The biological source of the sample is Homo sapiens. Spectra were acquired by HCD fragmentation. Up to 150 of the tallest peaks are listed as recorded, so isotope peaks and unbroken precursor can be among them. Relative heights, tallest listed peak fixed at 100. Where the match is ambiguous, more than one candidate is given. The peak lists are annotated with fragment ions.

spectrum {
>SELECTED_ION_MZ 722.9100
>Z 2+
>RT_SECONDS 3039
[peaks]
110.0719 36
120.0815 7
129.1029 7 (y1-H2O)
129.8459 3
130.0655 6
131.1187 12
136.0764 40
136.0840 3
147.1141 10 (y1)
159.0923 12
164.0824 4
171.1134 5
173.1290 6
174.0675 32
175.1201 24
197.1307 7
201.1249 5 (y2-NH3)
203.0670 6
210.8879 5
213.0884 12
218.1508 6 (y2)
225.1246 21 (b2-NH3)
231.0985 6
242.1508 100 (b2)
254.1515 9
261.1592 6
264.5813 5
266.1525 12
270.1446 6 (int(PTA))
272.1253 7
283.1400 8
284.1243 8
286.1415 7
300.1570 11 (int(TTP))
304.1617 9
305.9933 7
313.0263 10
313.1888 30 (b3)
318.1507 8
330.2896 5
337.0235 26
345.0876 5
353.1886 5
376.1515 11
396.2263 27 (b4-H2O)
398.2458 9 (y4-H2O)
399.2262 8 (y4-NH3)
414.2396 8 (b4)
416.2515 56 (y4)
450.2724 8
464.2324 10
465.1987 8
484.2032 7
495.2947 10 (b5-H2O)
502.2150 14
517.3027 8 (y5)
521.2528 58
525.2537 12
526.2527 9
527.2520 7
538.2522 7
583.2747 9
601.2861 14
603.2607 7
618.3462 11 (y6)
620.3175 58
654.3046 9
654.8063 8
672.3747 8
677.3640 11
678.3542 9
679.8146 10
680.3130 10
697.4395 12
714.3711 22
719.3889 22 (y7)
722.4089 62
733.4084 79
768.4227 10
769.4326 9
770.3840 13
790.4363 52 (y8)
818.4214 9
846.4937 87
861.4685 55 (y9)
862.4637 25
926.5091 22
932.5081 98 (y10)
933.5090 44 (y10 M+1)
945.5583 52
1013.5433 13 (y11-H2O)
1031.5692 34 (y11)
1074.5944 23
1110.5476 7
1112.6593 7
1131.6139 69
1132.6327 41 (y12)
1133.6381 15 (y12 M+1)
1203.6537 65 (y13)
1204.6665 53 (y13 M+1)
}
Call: LQATVAAATTTPTAK
Match confidence: high
Calculated monoisotopic mass: 1443.7933 Da; Cleavages seen: 12 of 14; From protein: Protein Smaug homolog 2 (SAMD4B, Q5PRF9); Protein positions: 397-411; Taxon: Homo sapiens; Precursor neutral mass: 1443.805 Da; Order not fixed by the main ion series: L1-Q2, P12-T13